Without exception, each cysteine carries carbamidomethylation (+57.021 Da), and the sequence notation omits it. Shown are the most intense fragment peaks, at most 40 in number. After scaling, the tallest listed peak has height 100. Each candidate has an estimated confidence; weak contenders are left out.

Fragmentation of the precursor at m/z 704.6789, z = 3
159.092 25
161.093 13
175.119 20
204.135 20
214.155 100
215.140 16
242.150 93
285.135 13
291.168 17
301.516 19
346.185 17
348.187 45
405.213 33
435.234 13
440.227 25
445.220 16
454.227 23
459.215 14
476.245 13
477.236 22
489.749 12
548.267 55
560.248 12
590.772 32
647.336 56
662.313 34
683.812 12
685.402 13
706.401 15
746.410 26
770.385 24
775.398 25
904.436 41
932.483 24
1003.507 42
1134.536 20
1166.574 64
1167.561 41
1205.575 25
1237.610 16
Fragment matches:
ion	m/z
y2+ +GK	204.135
y3+ +S	291.168
y4+ +G	348.187
y5+ +E	477.236
y6+ +A	548.267
y7+ +V	647.336
y8+ +V	746.410
y9+ +W	932.483
y11+ +SD	1134.536
y12+ +A	1205.575
b5+	560.248
b7+ +PL	770.385
b8++ +H	454.227
b9++ +A	489.749
b11++ +SD	590.772
b12++ +W	683.812
y5-H2O+	459.215
b8-H2O++	445.220
a2+	161.093
internal-FH	285.135
internal-HSPL	435.234
imm(W)	159.092
Top candidate: TSFHSPLHASDWVVAEGSGK (99%)
PTMs: none
Calculated monoisotopic mass: 2111.0072 Da
Precursor mass error: +3.6 ppm
Matched intensity: 45%
Bonds covered: 12 of 19
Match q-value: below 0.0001
From protein: AIM24 family protein (OGH68_25220, A0ABY6IF18)
Residues: 62-81
Taxon: Streptomyces peucetius
Order not fixed by the main ion series: T1-S5, P6-L7, S10-D11, G19-K20

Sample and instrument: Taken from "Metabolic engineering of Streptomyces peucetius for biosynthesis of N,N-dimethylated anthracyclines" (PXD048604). The sample was sourced from Streptomyces peucetius subsp. caesius. Protease used: trypsin. The instrument in this experiment was Q Exactive HF; ions were fragmented by HCD.